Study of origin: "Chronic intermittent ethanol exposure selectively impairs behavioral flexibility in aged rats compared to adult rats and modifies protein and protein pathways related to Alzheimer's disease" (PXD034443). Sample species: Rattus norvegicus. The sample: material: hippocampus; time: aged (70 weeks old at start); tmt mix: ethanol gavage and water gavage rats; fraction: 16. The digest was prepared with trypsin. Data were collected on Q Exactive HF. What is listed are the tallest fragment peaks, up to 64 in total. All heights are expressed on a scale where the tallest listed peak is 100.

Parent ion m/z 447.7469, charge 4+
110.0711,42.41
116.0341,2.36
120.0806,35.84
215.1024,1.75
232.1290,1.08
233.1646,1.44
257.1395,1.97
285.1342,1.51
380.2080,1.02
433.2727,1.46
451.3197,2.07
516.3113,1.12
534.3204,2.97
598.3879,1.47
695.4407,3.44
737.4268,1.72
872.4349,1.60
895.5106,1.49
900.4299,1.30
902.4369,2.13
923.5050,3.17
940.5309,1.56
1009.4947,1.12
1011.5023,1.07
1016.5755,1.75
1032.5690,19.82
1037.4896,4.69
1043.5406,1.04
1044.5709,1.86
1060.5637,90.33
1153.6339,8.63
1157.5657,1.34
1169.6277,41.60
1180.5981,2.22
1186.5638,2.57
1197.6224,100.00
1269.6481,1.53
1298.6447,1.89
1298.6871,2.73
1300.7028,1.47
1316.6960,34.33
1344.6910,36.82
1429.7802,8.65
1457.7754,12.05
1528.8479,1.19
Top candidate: [+304.2071]-FREWHHFLVVN (confidence 99%)
Molecular formula: C80[13C]7H123N21[15N]2O18 | Calculated mass: 1786.9592 Da | Error: -0.4 ppm | Matched intensity: 89% | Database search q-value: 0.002 | Observed mass: 1786.958 Da | Specificity: one end was not made by the enzyme
Matched peaks: 232.13 -> y2 | 1180.60 -> y9 | 737.43 -> b3 | 923.51 -> b4 | 1060.56 -> b5 | 1197.62 -> b6 | 1344.69 -> b7 | 1457.78 -> b8 | 116.03 -> y1-17 | 215.10 -> y2-17 | 1043.54 -> b5-17 | 895.51 -> a4 | 1032.57 -> a5 | 1169.63 -> a6 | 1316.70 -> a7 | 1429.78 -> a8 | 257.14 -> int HF-28 | 285.13 -> int HF | 110.07 -> immonium H | 120.08 -> immonium F